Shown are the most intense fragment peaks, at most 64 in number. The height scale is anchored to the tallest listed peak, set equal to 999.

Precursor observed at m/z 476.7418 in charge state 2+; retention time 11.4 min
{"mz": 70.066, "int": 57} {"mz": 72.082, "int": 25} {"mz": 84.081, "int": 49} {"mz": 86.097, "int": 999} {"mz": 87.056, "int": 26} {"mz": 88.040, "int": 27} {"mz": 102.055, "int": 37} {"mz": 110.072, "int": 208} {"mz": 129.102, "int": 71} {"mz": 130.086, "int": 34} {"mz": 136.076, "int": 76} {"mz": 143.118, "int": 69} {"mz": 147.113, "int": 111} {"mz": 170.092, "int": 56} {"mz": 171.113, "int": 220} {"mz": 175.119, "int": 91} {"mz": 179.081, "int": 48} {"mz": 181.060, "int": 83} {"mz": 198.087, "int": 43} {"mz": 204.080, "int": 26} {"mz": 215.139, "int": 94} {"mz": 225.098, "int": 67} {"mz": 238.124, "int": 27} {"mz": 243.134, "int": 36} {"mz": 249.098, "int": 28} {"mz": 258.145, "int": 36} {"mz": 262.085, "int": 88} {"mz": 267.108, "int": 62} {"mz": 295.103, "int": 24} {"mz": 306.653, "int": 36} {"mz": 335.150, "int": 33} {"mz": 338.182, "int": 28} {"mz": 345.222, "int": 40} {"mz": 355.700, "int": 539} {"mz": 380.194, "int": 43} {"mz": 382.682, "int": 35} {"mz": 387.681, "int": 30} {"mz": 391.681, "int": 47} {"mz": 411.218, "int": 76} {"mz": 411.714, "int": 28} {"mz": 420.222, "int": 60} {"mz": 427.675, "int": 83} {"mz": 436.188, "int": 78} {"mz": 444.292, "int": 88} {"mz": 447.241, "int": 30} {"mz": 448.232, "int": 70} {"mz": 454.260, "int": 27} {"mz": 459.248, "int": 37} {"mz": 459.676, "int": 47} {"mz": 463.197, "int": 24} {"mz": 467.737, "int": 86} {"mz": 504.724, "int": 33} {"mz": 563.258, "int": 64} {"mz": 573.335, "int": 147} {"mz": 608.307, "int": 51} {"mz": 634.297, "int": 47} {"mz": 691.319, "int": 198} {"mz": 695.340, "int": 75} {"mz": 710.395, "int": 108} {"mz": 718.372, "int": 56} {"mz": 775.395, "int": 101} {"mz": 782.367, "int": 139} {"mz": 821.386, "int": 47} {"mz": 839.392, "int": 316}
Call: LGSSM[Oxidation]NSIK
Confidence: 0.99
Mass error: -0.5 ppm | Share of listed intensity explained: 44% | From protein: ERC protein 2 (ERC2, O15083) | Residues: 175-183 | Species: Homo sapiens | Observed mass: 951.469 Da | Residues whose order the peaks leave open: M5-I8
Fragment annotation: 147.113 [y1], 608.307 [y5], 695.340 [y6], 782.367 [y7], 839.392 [y8], 171.113 [b2], 258.145 [b3], 129.102 [y1-H2O], 130.086 [y1-NH3], 718.372 [y7-CH4SO], 382.682 [y7-H2O++], 775.395 [y8-CH4SO], 821.386 [y8-H2O], 143.118 [a2], 467.737 [prec-H2O++], 84.081 [immonium K-NH3], 86.097 [immonium L/I], 87.056 [immonium N]
Probable co-eluting peptide: LEHEVVAR, 2+, precursor 476.76. Ions: 175.119 [y1], 243.134 [b2], 345.222 [y3], 380.194 [b3], 444.292 [y4], 573.335 [y5], 710.395 [y6]

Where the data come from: The biological source of the sample is Homo sapiens. Conditions of this sample: strain: U2OS; treatment: hydroxyurea; time: 24 h; extract: His10-SUMO-2 conjugate purification (denaturing). The protease here was trypsin. Method used for fragmentation: HCD.